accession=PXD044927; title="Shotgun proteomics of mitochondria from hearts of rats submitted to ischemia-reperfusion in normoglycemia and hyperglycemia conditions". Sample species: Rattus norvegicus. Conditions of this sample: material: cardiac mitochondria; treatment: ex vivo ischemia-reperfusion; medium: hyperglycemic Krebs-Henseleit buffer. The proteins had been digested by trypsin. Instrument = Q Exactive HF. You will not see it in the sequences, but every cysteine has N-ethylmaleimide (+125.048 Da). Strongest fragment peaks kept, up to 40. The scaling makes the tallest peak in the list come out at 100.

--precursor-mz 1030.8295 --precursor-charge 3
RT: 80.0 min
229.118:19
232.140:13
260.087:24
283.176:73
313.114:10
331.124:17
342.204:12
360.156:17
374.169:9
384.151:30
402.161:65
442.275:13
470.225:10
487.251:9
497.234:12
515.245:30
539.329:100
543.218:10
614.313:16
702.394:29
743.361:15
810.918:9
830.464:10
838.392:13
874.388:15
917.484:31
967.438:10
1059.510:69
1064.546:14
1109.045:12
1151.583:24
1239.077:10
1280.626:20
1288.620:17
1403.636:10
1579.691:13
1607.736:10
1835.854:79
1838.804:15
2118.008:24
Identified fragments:
  232.140 y2 +GR
  442.275 y4 +PL
  539.329 y5 +P
  702.394 y6 +Y
  917.484 y8 +SQ
  1064.546 y9 +F
  1151.583 y10 +S
  1280.626 y11 +E
  1607.736 y13 +CV
  1835.854 y15 +PM
  2118.008 y18 +PGK
  1059.510 y18^2
  1109.045 y19^2 +V
  1239.077 y21^2 +EM
  1288.620 y22^2 +V
  260.087 b3 +SGD
  331.124 b4 +A
  402.161 b5 +A
  515.245 b6 +I
  614.313 b7 +V
  743.361 b8 +E
  874.388 b9 +M
  313.114 b4-18
  384.151 b5-18
  497.234 b6-18
  374.169 a5
  487.251 a6
  229.118 internal-VE
  283.176 internal-PGK
  342.204 internal-IVE
  360.156 internal-VEM
Ranked matches: {"SGDAAIVEMVPGKPMCVESFSQYPPLGR": 0.99}
PTMs: only the fixed ones; Intensity explained: 89%; Cleavages seen: 18 of 27; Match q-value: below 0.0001; Precursor neutral mass: 3089.467 Da